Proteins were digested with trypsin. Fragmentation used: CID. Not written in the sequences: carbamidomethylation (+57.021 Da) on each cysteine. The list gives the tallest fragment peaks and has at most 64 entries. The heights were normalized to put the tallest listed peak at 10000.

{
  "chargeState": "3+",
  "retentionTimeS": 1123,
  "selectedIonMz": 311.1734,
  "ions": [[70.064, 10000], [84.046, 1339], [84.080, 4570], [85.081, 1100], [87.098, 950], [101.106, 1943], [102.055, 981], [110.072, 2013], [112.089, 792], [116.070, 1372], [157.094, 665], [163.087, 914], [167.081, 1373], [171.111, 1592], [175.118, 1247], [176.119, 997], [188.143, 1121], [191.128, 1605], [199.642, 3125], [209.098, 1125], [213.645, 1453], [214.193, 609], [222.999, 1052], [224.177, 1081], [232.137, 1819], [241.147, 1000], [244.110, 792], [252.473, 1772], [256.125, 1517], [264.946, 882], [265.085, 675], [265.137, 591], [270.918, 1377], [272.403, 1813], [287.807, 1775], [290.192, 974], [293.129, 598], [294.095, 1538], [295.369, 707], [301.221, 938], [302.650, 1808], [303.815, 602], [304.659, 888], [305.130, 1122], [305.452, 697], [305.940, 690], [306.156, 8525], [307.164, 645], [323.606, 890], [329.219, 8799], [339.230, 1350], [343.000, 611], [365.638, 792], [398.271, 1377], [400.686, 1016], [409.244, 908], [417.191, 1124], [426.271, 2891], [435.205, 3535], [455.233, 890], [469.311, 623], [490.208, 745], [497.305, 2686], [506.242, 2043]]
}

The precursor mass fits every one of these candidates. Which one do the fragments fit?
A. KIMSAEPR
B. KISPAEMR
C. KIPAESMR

Best fit: B
A count of matched b and y ions gives 1 for A, 7 for B and 2 for C.

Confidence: very likely
Matched peaks: 70.064 -> Imm-P; 84.080 -> Imm-K-NH3; 101.106 -> a1; 102.055 -> Imm-E; 175.118 -> y1; 209.098 -> y3-H2O^2+; 214.193 -> a2; 224.177 -> b2-H2O; 301.221 -> a3; 306.156 -> y2; 329.219 -> b3; 409.244 -> b4-NH3; 417.191 -> y3-H2O; 426.271 -> b4; 435.205 -> y3; 469.311 -> a5; 497.305 -> b5; 506.242 -> y4